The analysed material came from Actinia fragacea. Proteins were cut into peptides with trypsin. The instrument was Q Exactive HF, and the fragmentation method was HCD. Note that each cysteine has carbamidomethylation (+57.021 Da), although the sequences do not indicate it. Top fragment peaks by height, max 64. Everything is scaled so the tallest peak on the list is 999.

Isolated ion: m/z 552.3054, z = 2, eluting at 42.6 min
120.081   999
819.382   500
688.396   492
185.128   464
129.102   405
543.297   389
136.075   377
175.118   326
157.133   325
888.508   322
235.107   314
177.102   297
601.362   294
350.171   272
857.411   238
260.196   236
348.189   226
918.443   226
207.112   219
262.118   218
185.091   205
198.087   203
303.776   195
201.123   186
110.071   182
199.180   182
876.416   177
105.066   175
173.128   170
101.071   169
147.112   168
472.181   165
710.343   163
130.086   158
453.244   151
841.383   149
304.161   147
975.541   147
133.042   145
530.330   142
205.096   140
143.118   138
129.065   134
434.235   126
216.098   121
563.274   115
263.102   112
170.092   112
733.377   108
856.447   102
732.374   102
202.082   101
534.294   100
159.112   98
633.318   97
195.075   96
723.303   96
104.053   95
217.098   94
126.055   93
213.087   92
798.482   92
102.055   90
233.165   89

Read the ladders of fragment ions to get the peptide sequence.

Given a precursor m/z of 552.3054 and a charge of 2+, the neutral mass equals 1102.596 Da.

The y series is read from the C-terminus and starts from water plus a proton (19.018):
y1 175.118: +156.100 = R
y2 304.161: +129.043 = E
y4 530.330: +226.169 = a gap consistent with L/I + L/I
y5 601.362: +71.032 = A
y6 688.396: +87.034 = S
y8 888.508: +200.112 = a gap that may be L/I + S, or T + V (this step gives no order)
y9 975.541: +87.033 = S
MH+ exceeds the last y ion by 128.06, corresponding to Q

Result: QS[200.112 Da]SA[226.169 Da]ER, incomplete where a mass is shown.

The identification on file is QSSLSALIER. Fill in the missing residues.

Gap 200.112 -> SL (200.116)
Gap 226.169 -> LI (226.168)
Its calculated mass is 1102.598 Da, and the precursor gives 1102.596.

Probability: 0.99
Assignments:
175.118 → y1
304.161 → y2
530.330 → y4
601.362 → y5
688.396 → y6
888.508 → y8
975.541 → y9
216.098 → b2
198.087 → b2-H2O
101.071 → a1
543.297 → precursor-H2O^2+
102.055 → imm(E)